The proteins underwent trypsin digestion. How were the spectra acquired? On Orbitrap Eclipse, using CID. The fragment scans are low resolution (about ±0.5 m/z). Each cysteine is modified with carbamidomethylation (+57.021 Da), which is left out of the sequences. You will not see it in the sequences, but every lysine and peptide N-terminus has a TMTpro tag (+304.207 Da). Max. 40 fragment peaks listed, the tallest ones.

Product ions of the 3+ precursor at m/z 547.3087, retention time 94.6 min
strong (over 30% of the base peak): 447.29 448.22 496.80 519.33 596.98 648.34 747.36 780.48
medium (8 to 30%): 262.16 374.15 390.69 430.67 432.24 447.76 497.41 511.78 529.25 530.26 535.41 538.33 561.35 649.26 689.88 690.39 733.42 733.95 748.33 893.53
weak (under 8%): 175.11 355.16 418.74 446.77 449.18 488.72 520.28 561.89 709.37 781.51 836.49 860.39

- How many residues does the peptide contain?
  Residues: 12.

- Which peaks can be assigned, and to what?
  496.80 (b7++), 447.29 (b6++), 596.98 (b9++), 648.34 (y5), 747.36 (y6), 448.22 (y3), 780.48 (b5), 519.33 (y4), 689.88 (b10++), 561.35 (b8++), 390.69 (b5++), 893.53 (b6), 262.16 (y2), 649.26 (y5 isotope), 733.42 (b11++), 748.33 (y6 isotope), 430.67 (y7++), 374.15 (y6++), 781.51 (b5 isotope), 709.37 (b4), 860.39 (y7), 449.18 (y3 isotope), 175.11 (y1), 520.28 (y4 isotope), 355.16 (b4++)

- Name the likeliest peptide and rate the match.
    YLAGALVEAWSR	99%

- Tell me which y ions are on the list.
  y1, y2, y3, y4, y5, y6 and y7.

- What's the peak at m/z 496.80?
  Assignment for m/z 496.80: b7++, i.e. the first 7 residues (YLAGALV), charge 2+.

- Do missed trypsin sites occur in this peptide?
  The peptide contains none.

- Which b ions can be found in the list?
  b4, b5, b6, b7, b8, b9, b10 and b11.